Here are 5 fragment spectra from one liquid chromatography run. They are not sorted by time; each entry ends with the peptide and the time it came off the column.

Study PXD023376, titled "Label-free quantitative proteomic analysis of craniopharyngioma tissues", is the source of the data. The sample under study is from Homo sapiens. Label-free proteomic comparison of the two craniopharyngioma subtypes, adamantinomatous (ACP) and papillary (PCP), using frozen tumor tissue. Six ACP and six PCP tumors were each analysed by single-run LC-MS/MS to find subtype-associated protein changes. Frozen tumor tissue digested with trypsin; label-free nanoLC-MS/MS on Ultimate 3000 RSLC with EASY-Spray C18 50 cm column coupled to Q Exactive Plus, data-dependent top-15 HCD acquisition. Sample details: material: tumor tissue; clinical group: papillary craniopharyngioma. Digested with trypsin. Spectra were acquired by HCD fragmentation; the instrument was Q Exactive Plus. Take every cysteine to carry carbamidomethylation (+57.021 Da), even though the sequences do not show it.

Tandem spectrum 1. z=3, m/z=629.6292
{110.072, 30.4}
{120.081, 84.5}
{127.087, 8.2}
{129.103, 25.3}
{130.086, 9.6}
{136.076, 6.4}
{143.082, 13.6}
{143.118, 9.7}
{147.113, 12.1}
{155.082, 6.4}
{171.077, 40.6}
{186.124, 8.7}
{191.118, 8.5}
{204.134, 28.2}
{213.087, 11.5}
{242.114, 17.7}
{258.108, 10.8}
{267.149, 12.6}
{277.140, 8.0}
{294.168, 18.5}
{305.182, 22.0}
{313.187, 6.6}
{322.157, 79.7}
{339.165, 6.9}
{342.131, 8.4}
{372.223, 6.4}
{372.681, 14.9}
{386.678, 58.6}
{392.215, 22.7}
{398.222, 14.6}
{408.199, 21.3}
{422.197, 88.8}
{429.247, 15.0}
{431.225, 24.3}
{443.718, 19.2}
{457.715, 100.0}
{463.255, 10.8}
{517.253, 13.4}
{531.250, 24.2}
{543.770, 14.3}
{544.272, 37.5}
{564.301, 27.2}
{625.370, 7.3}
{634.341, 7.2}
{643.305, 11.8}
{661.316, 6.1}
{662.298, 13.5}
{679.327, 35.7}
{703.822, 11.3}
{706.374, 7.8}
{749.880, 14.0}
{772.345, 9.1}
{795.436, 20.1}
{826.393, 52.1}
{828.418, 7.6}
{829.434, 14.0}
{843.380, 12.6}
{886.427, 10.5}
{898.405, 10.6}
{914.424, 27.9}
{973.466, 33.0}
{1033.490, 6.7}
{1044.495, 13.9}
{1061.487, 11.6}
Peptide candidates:
1. HRHPDEAAFFDTASTGK	0.99
Interpreted peaks: 110.07 is immonium H, 120.08 is immonium F, 129.10 is y1-H2O, 130.09 is y1-NH3, 143.08 is int. AA, 147.11 is y1, 186.12 is y2-H2O, 204.13 is y2, 213.09 is int. PD, 277.14 is b2-NH3, 294.17 is b2, 305.18 is y3, 322.16 is b5++, 342.13 is int. PDE, 386.68 is b6++, 392.22 is y4, 422.20 is b7++, 431.23 is b3, 457.72 is b8++, 463.26 is y5, 531.25 is b9++, 564.30 is y6, 643.31 is b5, 661.32 is y7-H2O, 662.30 is b11++, 679.33 is y7, 703.82 is b12-H2O++, 772.35 is b6, 826.39 is y8, 843.38 is b7, 886.43 is a8, 914.42 is b8, 973.47 is y9, 1044.50 is y10, 1061.49 is b9
tR = 32.5 min

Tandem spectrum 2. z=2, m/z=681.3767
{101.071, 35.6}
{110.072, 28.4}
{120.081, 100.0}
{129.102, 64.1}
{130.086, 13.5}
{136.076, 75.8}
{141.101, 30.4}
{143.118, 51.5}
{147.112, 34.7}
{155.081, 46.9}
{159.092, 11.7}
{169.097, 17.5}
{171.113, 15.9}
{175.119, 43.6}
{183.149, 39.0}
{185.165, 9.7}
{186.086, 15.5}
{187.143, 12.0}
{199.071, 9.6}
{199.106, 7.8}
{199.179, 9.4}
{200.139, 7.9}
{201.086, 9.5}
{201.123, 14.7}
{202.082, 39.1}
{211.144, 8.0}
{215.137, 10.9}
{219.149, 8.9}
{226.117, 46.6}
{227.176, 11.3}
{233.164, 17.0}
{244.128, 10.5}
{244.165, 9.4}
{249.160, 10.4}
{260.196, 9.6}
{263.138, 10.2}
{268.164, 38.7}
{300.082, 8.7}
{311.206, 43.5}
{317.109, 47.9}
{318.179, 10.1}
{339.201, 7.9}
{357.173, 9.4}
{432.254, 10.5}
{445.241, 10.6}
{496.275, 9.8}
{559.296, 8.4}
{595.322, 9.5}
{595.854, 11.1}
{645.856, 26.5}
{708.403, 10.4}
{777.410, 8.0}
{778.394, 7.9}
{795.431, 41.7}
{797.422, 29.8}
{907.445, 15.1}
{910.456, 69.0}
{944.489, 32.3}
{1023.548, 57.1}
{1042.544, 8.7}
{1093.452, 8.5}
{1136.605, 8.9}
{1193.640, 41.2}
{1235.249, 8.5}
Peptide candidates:
1. APGLLDSLYGTVR	0.99
Interpreted peaks: 136.08 is immonium Y, 141.10 is a2, 169.10 is b2, 175.12 is y1, 226.12 is b3, 268.16 is int. PGL, 311.21 is a4, 339.20 is b4, 432.25 is y4, 496.28 is int. PGLLD, 595.32 is y5, 645.86 is y12++, 708.40 is y6, 777.41 is y7-H2O, 778.39 is y7-NH3, 795.43 is y7, 910.46 is y8, 1023.55 is y9, 1193.64 is y11
tR = 138.0 min

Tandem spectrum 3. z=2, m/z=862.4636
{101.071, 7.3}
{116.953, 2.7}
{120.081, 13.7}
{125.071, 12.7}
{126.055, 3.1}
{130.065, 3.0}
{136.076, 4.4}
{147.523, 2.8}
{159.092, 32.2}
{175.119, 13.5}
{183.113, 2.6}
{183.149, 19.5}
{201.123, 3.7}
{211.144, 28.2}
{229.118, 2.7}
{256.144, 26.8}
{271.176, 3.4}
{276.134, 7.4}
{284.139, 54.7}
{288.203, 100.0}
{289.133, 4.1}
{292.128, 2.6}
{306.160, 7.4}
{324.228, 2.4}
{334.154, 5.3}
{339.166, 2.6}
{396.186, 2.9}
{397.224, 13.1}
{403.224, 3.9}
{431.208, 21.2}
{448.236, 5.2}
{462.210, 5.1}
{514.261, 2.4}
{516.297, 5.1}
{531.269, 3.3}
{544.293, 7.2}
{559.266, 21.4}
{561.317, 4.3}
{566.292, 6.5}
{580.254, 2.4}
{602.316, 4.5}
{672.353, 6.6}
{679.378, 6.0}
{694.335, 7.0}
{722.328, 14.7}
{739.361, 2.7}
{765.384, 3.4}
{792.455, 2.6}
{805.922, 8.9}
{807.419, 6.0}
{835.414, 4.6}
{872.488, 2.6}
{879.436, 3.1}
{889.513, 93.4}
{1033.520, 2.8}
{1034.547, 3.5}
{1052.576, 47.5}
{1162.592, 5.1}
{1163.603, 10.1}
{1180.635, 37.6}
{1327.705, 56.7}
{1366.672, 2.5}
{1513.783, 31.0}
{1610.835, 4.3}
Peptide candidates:
1. IPWFQYPIIYDIR	0.99
Interpreted peaks: 101.07 is immonium Q, 120.08 is immonium F, 136.08 is immonium Y, 159.09 is immonium W, 175.12 is y1, 183.15 is a2, 201.12 is int. DI-CO, 211.14 is b2, 229.12 is int. DI, 256.14 is int. PW-CO, 271.18 is y2-NH3, 276.13 is int. FQ, 284.14 is int. PW, 288.20 is y2, 292.13 is int. QY, 306.16 is int. WF-CO, 324.23 is int. PII, 334.15 is int. WF, 397.22 is b3, 431.21 is int. PWF, 462.21 is int. WFQ, 516.30 is a4, 544.29 is b4, 559.27 is int. PWFQ, 566.29 is y4, 602.32 is int. PIIYD, 672.35 is b5, 679.38 is y5, 722.33 is int. PWFQY, 792.46 is y6, 805.92 is y12++, 807.42 is a6, 835.41 is b6, 872.49 is y7-NH3, 889.51 is y7, 1052.58 is y8, 1163.60 is y9-NH3, 1180.64 is y9, 1327.71 is y10, 1513.78 is y11, 1610.84 is y12
tR = 213.2 min

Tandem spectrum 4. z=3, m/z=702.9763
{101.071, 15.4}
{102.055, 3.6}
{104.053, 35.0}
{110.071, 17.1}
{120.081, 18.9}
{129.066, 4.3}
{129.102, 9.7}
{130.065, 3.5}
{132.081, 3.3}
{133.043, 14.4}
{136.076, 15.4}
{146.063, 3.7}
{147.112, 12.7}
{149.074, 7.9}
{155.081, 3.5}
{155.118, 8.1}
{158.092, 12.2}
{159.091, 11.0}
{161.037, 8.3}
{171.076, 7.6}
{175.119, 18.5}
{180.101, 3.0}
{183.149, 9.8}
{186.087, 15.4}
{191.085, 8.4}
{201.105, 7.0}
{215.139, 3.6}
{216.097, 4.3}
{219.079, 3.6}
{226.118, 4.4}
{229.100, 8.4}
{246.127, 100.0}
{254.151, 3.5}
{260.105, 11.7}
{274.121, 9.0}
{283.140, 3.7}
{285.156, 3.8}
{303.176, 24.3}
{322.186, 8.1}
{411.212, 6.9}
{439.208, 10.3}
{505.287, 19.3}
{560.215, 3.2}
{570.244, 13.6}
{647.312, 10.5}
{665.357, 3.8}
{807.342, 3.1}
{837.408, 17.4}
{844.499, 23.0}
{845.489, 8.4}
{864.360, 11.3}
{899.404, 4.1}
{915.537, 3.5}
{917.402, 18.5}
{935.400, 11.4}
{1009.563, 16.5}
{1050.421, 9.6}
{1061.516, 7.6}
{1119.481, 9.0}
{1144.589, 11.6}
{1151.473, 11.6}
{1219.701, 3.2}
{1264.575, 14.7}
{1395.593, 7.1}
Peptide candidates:
1. CLPGFHMLTDAGCTQDQR	0.99
Interpreted peaks: 101.07 is immonium Q, 104.05 is immonium M, 110.07 is immonium H, 120.08 is immonium F, 129.07 is int. AG, 133.04 is a1, 155.08 is int. PG, 158.09 is y1-NH3, 175.12 is y1, 215.14 is int. LT, 246.13 is a2, 274.12 is b2, 303.18 is y2, 439.21 is int. PGFH, 570.24 is int. PGFHM, 647.31 is y5, 807.34 is y6, 864.36 is y7, 917.40 is y16++, 935.40 is y8, 1050.42 is y9, 1151.47 is y10, 1264.58 is y11, 1395.59 is y12
tR = 89.5 min

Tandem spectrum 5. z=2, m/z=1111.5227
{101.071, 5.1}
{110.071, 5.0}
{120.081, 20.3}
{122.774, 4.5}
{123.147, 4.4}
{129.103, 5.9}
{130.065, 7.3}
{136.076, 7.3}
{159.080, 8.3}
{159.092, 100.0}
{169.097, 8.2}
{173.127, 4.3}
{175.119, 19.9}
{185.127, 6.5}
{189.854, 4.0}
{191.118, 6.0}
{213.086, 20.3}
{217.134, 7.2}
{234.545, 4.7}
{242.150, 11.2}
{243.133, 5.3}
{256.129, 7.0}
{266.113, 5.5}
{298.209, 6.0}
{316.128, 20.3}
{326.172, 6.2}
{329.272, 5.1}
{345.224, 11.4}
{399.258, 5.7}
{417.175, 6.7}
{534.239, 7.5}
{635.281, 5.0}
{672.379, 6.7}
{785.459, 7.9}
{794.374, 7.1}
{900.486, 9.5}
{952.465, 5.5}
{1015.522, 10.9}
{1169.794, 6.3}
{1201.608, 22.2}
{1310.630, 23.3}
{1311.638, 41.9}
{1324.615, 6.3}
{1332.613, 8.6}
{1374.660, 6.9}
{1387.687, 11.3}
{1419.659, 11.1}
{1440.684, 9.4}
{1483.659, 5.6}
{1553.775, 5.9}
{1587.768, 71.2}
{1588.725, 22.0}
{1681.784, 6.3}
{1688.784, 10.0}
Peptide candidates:
1. AFWETPASMWDDINNVGLR	0.99
Interpreted peaks: 120.08 is immonium F, 159.09 is immonium W, 169.10 is int. PA, 175.12 is y1, 191.12 is a2, 256.13 is int. PAS, 316.13 is int. WE, 345.22 is y3, 417.18 is int. WET, 534.24 is b4, 635.28 is b5, 672.38 is y6, 785.46 is y7, 794.37 is y14++, 900.49 is y8, 1015.52 is y9, 1201.61 is y10, 1332.61 is y11, 1419.66 is y12, 1587.77 is y14, 1688.78 is y15
tR = 215.5 min